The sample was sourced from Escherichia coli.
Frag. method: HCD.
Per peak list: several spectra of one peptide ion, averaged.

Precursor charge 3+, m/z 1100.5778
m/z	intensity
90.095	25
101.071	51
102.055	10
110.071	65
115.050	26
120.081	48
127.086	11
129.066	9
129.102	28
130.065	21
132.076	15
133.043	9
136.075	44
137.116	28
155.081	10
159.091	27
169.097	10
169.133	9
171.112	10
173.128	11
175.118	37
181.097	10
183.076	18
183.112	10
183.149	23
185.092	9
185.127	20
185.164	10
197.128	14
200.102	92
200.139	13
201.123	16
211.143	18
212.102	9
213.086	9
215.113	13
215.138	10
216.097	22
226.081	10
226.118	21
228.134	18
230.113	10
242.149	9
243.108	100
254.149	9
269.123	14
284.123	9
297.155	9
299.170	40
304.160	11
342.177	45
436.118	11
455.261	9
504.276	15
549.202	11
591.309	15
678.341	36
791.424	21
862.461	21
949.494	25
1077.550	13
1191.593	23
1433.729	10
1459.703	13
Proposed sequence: AQVINTNSLSLITQNNINK[+42.0106]NQSALSSSIER
Match confidence: 0.85
Alternatives: something else [0.15]
Formula: C137H235N43O51 | Theoretical neutral mass: 3298.7117 Da | Share of listed intensity explained: 37% | Bond coverage: 12 of 29 | Source protein: Flagellin (fliC, P04949) | Protein's organism: Escherichia coli
Explained peaks: Q immonium 101.071, E immonium 102.055, y1 175.118, b2-NH3 183.076, b2 200.102, b3 299.170, y2 304.160, NNI internal 342.177, QVIN internal 455.261, y4 504.276, y5 591.309, y6 678.341, y7 791.424, y8 862.461, y9 949.494, y10 1077.550, y11 1191.593, b27-NH3++ 1433.729